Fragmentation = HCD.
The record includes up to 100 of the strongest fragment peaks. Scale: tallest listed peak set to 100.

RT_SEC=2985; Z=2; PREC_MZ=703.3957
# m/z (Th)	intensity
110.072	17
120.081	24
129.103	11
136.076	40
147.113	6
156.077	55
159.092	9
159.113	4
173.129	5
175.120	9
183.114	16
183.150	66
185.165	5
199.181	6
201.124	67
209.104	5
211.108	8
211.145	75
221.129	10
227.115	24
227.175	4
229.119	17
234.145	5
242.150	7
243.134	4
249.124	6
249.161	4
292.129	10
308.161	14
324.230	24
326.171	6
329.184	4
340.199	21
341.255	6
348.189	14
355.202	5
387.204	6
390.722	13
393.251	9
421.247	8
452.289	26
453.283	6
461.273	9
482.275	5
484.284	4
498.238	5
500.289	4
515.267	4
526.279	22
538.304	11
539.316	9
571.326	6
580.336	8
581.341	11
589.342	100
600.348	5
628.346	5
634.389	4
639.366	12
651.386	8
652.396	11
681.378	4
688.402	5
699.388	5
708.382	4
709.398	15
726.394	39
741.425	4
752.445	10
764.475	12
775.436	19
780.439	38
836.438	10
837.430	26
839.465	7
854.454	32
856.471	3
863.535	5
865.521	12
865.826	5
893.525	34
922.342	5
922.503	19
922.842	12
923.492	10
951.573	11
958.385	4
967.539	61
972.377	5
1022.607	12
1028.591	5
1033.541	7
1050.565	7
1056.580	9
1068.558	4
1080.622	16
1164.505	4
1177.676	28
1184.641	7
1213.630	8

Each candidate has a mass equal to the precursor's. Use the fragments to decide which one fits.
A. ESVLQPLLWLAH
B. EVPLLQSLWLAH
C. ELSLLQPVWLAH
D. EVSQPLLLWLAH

Answer: B

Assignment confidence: 0.99
Peaks accounted for: y1 = 156.08; y2 = 227.12; y3 = 340.20; y4 = 526.28; y5 = 639.37; y6 = 726.39; y7 = 854.45; y8 = 967.54; y9 = 1080.62; y10 = 1177.68; y10++ = 589.34; b2 = 229.12; b3 = 326.17; y2-H2O = 209.10; y6-H2O = 708.38; y7-H2O = 836.44; y7-NH3 = 837.43; y10-H2O++ = 580.34; b2-H2O = 211.11; b3-H2O = 308.16; b4-H2O = 421.25; a2 = 201.12; PL-CO internal = 183.15; LL-CO internal = 199.18; PL internal = 211.15; LL internal = 227.18; LQ internal = 242.15; PLL internal = 324.23; LQS internal = 329.18; SLW internal = 387.20; PLLQ internal = 452.29; SLWL internal = 500.29; immonium H = 110.07; immonium W = 159.09